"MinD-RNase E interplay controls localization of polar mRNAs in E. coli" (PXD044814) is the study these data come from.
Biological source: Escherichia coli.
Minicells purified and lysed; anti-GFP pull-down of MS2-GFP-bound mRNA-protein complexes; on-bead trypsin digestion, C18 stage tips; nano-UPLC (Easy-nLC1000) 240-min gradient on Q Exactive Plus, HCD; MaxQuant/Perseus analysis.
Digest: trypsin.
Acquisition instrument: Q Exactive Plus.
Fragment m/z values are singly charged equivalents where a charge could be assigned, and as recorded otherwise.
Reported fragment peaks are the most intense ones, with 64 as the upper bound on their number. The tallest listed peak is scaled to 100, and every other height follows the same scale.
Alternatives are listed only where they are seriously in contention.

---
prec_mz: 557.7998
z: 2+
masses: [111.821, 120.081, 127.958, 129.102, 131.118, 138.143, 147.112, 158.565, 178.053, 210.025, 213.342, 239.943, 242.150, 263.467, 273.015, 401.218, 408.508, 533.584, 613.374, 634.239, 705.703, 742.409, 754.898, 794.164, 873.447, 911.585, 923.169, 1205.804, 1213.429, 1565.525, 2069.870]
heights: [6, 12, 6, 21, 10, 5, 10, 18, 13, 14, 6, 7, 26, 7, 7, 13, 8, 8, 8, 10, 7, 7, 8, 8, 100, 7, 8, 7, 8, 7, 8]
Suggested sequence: LQMELVPER, 0.99
Modifications: none; Backbone bonds with an ion: 4 of 8; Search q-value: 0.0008; Source protein: DNA-directed RNA polymerase subunit beta (rpoB, P0A8V4); Location: 237-245; Organism: Escherichia coli; Observed mass: 1113.585 Da; Order taken from the database: L1-Q2, L5-V6, P7-R9
Fragment annotation:
242.150	b2
401.218	y3
613.374	y5
742.409	y6
873.447	y7